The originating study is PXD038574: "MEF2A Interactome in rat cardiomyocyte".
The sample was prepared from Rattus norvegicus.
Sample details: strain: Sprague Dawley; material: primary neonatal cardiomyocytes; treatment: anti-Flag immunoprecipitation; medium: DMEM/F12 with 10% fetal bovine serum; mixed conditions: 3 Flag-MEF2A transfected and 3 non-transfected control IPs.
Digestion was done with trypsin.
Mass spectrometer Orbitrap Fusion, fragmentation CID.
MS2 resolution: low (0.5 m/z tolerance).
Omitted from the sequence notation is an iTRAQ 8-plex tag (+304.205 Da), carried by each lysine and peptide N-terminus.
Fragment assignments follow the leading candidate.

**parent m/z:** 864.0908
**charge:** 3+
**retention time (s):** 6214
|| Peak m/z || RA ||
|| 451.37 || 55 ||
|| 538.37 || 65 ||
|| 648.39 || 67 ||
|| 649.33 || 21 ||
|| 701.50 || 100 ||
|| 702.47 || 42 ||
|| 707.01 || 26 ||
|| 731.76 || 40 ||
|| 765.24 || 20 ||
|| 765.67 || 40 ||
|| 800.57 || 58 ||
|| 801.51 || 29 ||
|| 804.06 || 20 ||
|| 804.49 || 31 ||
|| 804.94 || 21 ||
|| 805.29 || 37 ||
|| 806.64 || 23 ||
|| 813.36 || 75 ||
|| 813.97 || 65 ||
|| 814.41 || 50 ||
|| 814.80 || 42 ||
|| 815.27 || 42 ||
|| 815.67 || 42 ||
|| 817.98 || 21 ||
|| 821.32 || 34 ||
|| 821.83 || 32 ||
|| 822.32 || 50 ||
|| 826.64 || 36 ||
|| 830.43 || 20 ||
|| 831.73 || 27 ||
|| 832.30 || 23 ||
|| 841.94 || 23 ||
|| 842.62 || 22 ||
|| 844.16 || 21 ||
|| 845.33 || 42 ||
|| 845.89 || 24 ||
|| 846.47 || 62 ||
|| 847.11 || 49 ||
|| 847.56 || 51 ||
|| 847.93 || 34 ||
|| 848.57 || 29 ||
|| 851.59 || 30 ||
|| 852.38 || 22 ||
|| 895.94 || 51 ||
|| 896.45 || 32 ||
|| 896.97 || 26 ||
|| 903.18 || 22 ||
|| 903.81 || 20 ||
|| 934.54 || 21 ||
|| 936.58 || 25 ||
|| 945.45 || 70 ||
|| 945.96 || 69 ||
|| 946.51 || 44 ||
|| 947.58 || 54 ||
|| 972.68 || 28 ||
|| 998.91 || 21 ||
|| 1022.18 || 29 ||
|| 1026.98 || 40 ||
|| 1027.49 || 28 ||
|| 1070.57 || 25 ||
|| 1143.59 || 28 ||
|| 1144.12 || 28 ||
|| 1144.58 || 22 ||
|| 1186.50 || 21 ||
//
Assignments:
451.37  y1
538.37  y2
701.50  y3
800.57  y4
947.58  y5
822.32  b12^2
895.94  b13^2
945.45  b14^2
1026.98  b15^2
1070.57  b16^2
936.58  b14-H2O^2
702.47  y3 isotope
801.51  y4 isotope
Peptide call: N(deam)TQPIM(ox)NTN(deam)GSYFVYSK - 40%; alternatively NTQPIM(ox)N(deam)TN(deam)GSYFVYSK - 20%; alternatively NTQ(deam)PIM(ox)NTN(deam)GSYFVYSK - 15%; alternatively N(deam)TQPIM(ox)N(deam)TNGSYFVYSK - 5%
The site of the modification is ambiguous.